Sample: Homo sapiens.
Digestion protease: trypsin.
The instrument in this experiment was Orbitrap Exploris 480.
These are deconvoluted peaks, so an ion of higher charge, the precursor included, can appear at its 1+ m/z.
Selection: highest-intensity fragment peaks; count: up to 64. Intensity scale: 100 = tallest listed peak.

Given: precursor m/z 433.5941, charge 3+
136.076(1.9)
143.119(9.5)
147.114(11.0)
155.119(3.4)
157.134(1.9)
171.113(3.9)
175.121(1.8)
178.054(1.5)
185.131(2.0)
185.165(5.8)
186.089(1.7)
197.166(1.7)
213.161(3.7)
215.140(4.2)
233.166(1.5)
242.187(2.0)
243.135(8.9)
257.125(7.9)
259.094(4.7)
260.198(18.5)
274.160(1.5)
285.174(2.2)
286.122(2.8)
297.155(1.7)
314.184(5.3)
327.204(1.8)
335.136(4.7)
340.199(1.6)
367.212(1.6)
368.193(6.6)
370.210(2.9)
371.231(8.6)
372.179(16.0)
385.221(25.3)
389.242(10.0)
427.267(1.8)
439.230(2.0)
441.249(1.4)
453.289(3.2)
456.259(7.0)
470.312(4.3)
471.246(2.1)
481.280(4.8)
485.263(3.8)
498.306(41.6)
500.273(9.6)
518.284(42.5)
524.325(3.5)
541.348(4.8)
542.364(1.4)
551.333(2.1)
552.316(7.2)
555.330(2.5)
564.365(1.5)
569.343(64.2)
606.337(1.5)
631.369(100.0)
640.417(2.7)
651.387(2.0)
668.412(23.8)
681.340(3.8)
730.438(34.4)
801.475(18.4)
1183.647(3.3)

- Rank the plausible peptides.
  KNAAIAVLEELK
How sure: very strong, 99%
Not ruled out: nothing close

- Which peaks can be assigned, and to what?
  internal AV-CO at 143.119 | y1 at 147.114 | internal AI-CO at 157.134 | internal AV at 171.113 | internal AI at 185.131 | internal VL-CO at 185.165 | internal NA at 186.089 | internal VL at 213.161 | internal LE-CO at 215.140 | y2-H2O at 242.187 | internal LE at 243.135 | internal NAA at 257.125 | internal EE at 259.094 | y2 at 260.198 | b6²⁺ at 285.174 | b3-NH3 at 297.155 | b3 at 314.184 | internal AAIA at 327.204 | b4-H2O at 367.212 | b4-NH3 at 368.193 | internal NAAI at 370.210 | y3-H2O at 371.231 | internal LEE at 372.179 | b4 at 385.221 | y3 at 389.242 | a5 at 470.312 | internal VLEE at 471.246 | b5-NH3 at 481.280 | internal LEEL at 485.263 | b5 at 498.306 | y4-H2O at 500.273 | y4 at 518.284 | a6 at 541.348 | b6-H2O at 551.333 | b6-NH3 at 552.316 | b6 at 569.343 | y5 at 631.369 | a7 at 640.417 | b7-NH3 at 651.387 | b7 at 668.412 | y6 at 730.438 | y7 at 801.475

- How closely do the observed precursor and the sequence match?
  We calculate m/z 433.5941, so the error is -0.1 ppm.

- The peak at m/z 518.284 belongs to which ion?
  The ion at m/z 518.284 is y4, corresponding to the last 4 residues (EELK), charge 1+.